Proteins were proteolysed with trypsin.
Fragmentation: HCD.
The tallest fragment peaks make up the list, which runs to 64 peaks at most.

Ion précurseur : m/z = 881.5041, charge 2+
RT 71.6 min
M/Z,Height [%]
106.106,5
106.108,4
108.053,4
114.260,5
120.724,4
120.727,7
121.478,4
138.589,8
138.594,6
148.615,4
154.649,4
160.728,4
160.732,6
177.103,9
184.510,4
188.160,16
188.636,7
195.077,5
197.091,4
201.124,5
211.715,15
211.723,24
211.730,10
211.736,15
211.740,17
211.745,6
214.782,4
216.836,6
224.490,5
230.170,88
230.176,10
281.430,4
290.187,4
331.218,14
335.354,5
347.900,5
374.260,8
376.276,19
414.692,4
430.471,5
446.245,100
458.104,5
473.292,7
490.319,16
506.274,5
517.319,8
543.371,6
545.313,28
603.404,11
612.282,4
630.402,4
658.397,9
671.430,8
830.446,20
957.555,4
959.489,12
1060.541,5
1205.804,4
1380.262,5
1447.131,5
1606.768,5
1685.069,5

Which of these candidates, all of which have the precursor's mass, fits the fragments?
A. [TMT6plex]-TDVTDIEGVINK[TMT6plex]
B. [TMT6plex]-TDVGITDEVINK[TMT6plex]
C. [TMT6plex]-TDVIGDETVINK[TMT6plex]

Option C. Matched fragment ions of the b and y series: 7 for A, 7 for B and 10 for C.

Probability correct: 99%
Explained peaks: 230.170: whole tag | 331.218: b1 | 376.276: y1 | 446.245: b2 | 473.292: y2-17 | 490.319: y2 | 517.319: a3 | 545.313: b3 | 603.404: y3 | 630.402: a4 | 658.397: b4 | 830.446: b6 | 959.489: b7 | 1060.541: b8